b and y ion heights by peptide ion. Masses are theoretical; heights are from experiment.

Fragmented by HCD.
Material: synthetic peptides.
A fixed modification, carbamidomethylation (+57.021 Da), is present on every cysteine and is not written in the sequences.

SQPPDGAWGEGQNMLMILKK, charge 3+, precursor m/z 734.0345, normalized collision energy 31
(993.003 1000) [y18²⁺]
(216.098 450) [b2]
(944.476 190) [y17²⁺]
(632.416 160) [y5]
(745.500 160) [y6]
(388.292 120) [y3]
(147.113 110) [y1]
(275.208 110) [y2]
(990.584 110) [y8]
(501.376 90) [y4]
(876.541 70) [y7]
(1175.664 70) [y10]
(1361.728 50) [y12]
(838.437 40) [y15²⁺]
(895.950 40) [y16²⁺]
(495.796 20) [y8²⁺]
(313.151 10) [b3]
(588.336 10) [y10²⁺]
(774.407 10) [y13²⁺]

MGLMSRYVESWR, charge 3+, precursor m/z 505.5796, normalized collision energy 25
(692.346 1000) [y11²⁺]
(607.293 310) [y9²⁺]
(663.835 230) [y10²⁺]
(541.773 120) [y8²⁺]
(189.069 80) [b2]
(302.153 50) [b3]
(577.273 40) [y4]
(448.230 30) [y3]
(839.405 10) [y6]

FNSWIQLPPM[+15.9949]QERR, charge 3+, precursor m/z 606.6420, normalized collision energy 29
(642.348 1000) [y10²⁺]
(778.904 830) [y12²⁺]
(585.806 720) [y9²⁺]
(465.235 500) [y7²⁺]
(262.119 480) [b2]
(735.388 410) [y11²⁺]
(521.777 280) [y8²⁺]
(349.151 200) [b3]
(835.925 190) [y13²⁺]
(175.119 130) [y1]
(929.462 120) [y7]
(331.220 100) [y2]
(535.230 30) [b4]
(588.321 20) [y4]

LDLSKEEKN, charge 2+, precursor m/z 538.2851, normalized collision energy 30
(424.230 1000) [y7²⁺]
(229.118 950) [b2]
(133.061 820) [y1]
(734.368 760) [y6]
(481.743 720) [y8²⁺]
(847.452 700) [y7]
(962.479 420) [y8]
(815.415 330) [b7]
(472.258 220) [b8²⁺]
(647.336 220) [y5]
(519.241 200) [y4]
(943.509 200) [b8]
(261.156 180) [y2]
(390.198 150) [y3]
(686.372 130) [b6]
(342.202 110) [b3]
(429.234 100) [b4]
(557.329 60) [b5]
(367.688 50) [y6²⁺]

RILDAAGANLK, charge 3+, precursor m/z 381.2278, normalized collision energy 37
(498.303 1000) [b4]
(569.341 230) [b5]
(502.298 220) [y5]
(147.113 200) [y1]
(270.192 150) [b2]
(260.197 130) [y2]
(383.277 120) [b3]
(374.240 70) [y3]
(445.277 60) [y4]
(573.336 60) [y6]
(322.690 20) [y7²⁺]

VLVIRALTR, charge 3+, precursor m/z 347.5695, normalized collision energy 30
(414.774 1000) [y7²⁺]
(471.316 850) [y8²⁺]
(175.119 150) [y1]
(365.240 140) [y6²⁺]
(460.288 130) [y4]
(213.160 100) [b2]
(308.698 30) [y5²⁺]
(389.251 20) [y3]
(276.167 10) [y2]

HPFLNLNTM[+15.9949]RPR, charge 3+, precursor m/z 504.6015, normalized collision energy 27
(687.869 1000) [y11²⁺]
(639.343 320) [y10²⁺]
(235.119 200) [b2]
(565.809 140) [y9²⁺]
(509.267 30) [y8²⁺]
(272.172 20) [y2]
(609.314 10) [b5]